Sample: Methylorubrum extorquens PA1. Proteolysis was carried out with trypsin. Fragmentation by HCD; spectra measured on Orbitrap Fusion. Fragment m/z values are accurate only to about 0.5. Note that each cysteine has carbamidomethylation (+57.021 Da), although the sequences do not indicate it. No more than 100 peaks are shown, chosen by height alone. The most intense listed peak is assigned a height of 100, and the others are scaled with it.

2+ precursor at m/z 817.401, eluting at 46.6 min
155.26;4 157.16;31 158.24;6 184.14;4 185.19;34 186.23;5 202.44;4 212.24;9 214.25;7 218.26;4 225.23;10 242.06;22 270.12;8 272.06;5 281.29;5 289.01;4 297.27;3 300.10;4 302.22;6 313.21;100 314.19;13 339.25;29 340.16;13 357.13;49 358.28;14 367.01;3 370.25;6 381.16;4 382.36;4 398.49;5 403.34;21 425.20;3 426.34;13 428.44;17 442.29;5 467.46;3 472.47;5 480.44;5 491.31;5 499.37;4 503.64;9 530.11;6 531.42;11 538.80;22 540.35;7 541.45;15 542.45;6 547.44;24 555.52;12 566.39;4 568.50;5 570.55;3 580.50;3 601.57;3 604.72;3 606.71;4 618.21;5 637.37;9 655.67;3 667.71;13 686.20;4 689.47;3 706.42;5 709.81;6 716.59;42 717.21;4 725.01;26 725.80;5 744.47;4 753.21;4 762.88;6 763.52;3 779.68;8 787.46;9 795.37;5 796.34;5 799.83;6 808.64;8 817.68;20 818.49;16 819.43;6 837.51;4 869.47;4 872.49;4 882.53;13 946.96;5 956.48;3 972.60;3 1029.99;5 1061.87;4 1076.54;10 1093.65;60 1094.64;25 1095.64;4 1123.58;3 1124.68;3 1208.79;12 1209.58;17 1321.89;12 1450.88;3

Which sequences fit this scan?
AIQLDPNSASAYNNR (99%)

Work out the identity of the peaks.
403.34 y3
566.39 y4
637.37 y5
882.53 y8
1093.65 y10
547.44 y10 2+
1208.79 y11
1321.89 y12
185.19 b2
313.21 b3
426.34 b4
541.45 b5
706.42 y6-H2O
1076.54 y10-NH3
716.59 y13-H2O 2+
157.16 a2
808.64 precursor-H2O 2+
542.45 b5 iso1
1094.64 y10 iso1

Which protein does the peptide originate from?
Tetratricopeptide repeat protein (KEC54_11290, A0AAX3WKN8), residues 94 to 108; it is shared, with other genes numbering 2.

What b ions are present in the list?
b2, b3, b4 and b5.

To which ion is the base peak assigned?
The peak at m/z 313.21 comes from b3, that is, the first 3 residues (AIQ), charge 1+.

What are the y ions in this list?
y3, y4, y5, y8, y10, y11 and y12.